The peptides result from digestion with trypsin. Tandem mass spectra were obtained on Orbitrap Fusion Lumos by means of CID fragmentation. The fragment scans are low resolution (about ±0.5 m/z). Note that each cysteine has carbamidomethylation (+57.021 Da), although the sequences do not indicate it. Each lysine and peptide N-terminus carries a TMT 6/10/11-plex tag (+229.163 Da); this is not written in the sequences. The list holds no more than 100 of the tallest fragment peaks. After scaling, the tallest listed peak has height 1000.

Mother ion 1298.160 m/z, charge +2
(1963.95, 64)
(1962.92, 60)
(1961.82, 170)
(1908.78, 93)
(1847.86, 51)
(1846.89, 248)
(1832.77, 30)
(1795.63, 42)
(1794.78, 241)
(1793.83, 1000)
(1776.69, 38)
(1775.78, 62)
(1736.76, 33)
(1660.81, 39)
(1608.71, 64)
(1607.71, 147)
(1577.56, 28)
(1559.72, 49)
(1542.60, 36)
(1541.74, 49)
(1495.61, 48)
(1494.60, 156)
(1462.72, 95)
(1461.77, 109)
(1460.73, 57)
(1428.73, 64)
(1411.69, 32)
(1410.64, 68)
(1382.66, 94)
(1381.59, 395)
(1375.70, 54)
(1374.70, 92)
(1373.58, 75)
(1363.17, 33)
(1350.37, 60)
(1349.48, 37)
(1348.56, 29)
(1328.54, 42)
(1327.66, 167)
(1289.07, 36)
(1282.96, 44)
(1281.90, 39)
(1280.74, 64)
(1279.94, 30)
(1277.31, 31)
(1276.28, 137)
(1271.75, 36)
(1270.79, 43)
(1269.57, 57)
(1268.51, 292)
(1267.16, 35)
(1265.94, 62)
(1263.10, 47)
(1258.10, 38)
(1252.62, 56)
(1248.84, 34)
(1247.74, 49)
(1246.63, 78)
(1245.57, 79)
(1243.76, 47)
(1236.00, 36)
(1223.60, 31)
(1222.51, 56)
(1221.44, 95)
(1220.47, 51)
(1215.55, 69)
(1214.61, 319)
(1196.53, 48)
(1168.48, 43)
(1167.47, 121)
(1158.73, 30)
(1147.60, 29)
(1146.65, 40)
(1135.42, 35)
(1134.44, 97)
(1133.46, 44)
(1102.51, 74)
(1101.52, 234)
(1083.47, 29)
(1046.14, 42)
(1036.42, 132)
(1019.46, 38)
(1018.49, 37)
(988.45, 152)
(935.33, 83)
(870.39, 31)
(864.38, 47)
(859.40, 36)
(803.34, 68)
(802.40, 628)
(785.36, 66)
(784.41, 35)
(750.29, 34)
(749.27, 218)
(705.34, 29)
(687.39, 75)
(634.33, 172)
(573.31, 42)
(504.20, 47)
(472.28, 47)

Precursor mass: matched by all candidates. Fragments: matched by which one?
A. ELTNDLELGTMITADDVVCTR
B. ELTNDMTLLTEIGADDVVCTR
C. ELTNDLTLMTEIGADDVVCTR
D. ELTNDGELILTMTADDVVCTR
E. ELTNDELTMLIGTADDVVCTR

Answer: D
Counting the matched b and y ions gives 18 for A, 14 for B, 13 for C, 27 for D and 16 for E.

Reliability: firm
Explained peaks: 472.28 = b2+ | 573.31 = b3+ | 634.33 = y5+ | 687.39 = b4+ | 749.27 = y6+ | 750.29 = y6+ 13C | 784.41 = b5-H2O+ | 785.36 = b5-NH3+ | 802.40 = b5+ | 803.34 = b5+ 13C | 859.40 = b6+ | 864.38 = y7+ | 935.33 = y8+ | 988.45 = b7+ | 1018.49 = y9-H2O+ | 1019.46 = y9-NH3+ | 1036.42 = y9+ | 1083.47 = b8-H2O+ | 1101.52 = b8+ | 1102.51 = b8+ 13C | 1167.47 = y10+ | 1168.48 = y10+ 13C | 1196.53 = b9-H2O+ | 1214.61 = b9+ | 1215.55 = b9+ 13C | 1268.51 = y11+ | 1269.57 = y11+ 13C | 1289.07 = precursor-H2O++ | 1327.66 = b10+ | 1328.54 = b10+ 13C | 1381.59 = y12+ | 1382.66 = y12+ 13C | 1410.64 = b11-H2O+ | 1428.73 = b11+ | 1494.60 = y13+ | 1495.61 = y13+ 13C | 1541.74 = b12-H2O+ | 1542.60 = b12-H2O+ 13C | 1559.72 = b12+ | 1607.71 = y14+ | 1608.71 = y14+ 13C | 1660.81 = b13+ | 1736.76 = y15+ | 1775.78 = y16-H2O+ | 1776.69 = y16-H2O+ 13C | 1793.83 = y16+ | 1794.78 = y16+ 13C | 1846.89 = b15+ | 1847.86 = b15+ 13C | 1908.78 = y17+ | 1961.82 = b16+ | 1962.92 = b16+ 13C